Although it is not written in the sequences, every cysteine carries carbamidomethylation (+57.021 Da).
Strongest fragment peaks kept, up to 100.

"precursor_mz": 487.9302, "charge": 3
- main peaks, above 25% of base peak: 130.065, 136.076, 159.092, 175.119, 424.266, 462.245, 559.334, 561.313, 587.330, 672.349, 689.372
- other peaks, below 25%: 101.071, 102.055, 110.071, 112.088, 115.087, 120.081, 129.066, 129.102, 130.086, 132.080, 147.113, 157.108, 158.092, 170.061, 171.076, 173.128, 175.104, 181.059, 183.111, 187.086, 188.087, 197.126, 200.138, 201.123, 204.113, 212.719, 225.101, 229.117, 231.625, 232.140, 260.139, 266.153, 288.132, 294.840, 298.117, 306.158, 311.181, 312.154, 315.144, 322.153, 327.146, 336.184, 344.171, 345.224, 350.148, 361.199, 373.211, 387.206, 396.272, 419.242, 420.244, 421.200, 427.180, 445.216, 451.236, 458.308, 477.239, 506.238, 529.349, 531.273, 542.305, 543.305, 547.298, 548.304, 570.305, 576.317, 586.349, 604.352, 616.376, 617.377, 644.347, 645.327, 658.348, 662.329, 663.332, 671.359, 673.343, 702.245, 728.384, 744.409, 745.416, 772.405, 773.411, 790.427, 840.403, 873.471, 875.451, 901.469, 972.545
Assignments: 175.119 = y_1 +R, 361.199 = y_2 +W, 462.245 = y_3 +T, 231.625 = y_3 2+, 561.313 = y_4 +V, 689.372 = y_5 +Q, 875.451 = y_6 +W, 311.181 = b_3 +RPG, 424.266 = b_4 +L, 587.330 = b_5 +Y, 773.411 = b_6 +W, 387.206 = b_6 2+, 901.469 = b_7 +Q, 451.236 = b_7 2+, 157.108 = y_1-H2O, 158.092 = y_1-NH3, 344.171 = y_2-NH3, 445.216 = y_3-NH3, 543.305 = y_4-H2O, 671.359 = y_5-H2O, 672.349 = y_5-NH3, 336.184 = y_5-H2O 2+, 570.305 = b_5-NH3, 396.272 = a_4, 559.334 = a_5, 745.416 = a_6, 873.471 = a_7, 173.128 = internal VT-CO, 183.111 = internal VT-H2O, 201.123 = internal VT, 260.139 = internal TW-CO, 288.132 = internal TW, 315.144 = internal WQ, 322.153 = internal YW-CO, 350.148 = internal YW, 101.071 = imm Q, 112.088 = imm R-NH3, 136.076 = imm Y, 159.092 = imm W
First choice: RPGLYWQVTWR
Conf.: 99%
Precursor error: +0.7 ppm
Source protein: Sodium-dependent neutral amino acid transporter B(0)AT3 (Slc6a18, O88576)
Protein positions: 510-520
Species: Mus musculus
Neutral mass: 1460.769 Da
Order not shown by the fragments: R1-G3

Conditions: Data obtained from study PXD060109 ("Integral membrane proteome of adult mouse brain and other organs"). Species of origin: Mus musculus. Sample details: genotype: wild type; material: kidney; extract: integral membrane fraction (carbonate-extracted); time: adult. Enzyme used for proteolysis: trypsin.